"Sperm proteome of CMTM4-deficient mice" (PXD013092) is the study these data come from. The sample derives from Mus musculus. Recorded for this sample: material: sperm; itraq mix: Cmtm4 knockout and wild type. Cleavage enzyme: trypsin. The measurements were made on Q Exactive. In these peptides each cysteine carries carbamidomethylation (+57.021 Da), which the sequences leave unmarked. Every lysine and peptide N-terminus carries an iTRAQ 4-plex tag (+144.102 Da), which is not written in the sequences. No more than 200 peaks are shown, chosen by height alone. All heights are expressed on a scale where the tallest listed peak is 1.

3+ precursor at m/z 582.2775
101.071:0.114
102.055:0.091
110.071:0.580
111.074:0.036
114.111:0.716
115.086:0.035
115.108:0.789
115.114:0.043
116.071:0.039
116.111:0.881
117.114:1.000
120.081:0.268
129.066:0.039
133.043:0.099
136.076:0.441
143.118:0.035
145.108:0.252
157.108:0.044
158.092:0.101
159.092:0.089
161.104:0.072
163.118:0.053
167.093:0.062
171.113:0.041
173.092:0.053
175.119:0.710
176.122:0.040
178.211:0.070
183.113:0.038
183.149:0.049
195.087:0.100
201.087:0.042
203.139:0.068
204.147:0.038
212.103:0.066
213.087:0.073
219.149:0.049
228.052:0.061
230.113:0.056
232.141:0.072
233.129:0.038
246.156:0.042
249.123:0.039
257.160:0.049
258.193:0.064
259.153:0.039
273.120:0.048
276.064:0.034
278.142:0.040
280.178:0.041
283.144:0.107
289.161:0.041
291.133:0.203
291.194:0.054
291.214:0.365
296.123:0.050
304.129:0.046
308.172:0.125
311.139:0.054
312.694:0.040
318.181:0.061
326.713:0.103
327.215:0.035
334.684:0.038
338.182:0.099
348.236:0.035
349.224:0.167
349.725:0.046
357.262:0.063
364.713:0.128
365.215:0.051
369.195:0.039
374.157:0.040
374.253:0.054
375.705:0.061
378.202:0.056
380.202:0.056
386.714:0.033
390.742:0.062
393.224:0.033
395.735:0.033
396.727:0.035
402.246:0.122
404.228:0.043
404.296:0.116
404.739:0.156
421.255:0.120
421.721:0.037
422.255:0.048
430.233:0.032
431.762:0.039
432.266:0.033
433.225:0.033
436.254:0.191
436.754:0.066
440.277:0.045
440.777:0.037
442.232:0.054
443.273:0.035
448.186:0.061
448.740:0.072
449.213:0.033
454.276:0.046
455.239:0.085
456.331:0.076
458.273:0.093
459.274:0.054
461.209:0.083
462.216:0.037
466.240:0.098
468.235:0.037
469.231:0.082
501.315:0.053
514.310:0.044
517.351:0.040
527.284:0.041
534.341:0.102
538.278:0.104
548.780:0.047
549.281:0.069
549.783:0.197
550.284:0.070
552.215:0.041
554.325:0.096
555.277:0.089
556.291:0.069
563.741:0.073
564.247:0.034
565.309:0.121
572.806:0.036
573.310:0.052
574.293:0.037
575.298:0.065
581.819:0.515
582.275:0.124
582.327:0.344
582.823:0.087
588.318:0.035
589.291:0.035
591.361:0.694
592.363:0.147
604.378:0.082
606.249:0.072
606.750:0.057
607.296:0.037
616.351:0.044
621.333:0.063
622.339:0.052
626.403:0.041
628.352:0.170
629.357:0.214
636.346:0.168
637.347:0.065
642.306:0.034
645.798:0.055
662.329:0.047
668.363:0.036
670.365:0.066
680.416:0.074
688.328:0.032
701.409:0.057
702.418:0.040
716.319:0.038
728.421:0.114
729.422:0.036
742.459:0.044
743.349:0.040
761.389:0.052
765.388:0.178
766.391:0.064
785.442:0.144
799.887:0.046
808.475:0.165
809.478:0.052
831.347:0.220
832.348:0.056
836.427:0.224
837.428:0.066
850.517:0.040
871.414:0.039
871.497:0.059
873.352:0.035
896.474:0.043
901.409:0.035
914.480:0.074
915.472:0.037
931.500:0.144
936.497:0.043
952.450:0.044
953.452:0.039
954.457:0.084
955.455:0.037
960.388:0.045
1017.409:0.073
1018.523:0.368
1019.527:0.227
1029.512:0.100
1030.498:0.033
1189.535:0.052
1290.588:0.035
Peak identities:
102.055,immonium E
110.071,immonium H
111.074,immonium H+i
114.111,reporter ion
115.108,reporter ion
115.114,reporter ion
116.111,reporter ion
117.114,reporter ion
120.081,immonium F
133.043,immonium C(cam)
136.076,immonium Y
145.108,cleaved tag
157.108,y1-H2O
158.092,y1-NH3
175.119,y1
176.122,y1+i
257.160,y2-NH3
280.178,a1
308.172,b1
318.181,int. GIF
364.713,y6(2+)
365.215,y6(2+)+i
393.224,y7(2+)
404.228,y3-NH3
421.255,y3
422.255,y3+i
448.740,y8-H2O(2+)
455.239,b2
534.341,y4
538.278,b3-H2O
556.291,b3
582.275,prec(3+)
591.361,y5
592.363,y5+i
606.249,b9(2+)
606.750,b9(2+)+i
645.798,y11(2+)
688.328,a4
716.319,b4
728.421,y6
729.422,y6+i
785.442,y7
831.347,b5
832.348,b5+i
896.474,y8-H2O
914.480,y8
960.388,b6
1017.409,b7
1029.512,y9
1189.535,y10
1290.588,y11
ID: YFTCDEGHGIFVR 99%
Molecular formula: C76[13C]3H113N20[15N]O22S
Calculated mass: 1743.8161 Da
Error: -3.1 ppm
Bonds covered: 11 of 12
Species: Mus musculus
Observed mass: 1743.811 Da
Order taken from the database: F11-V12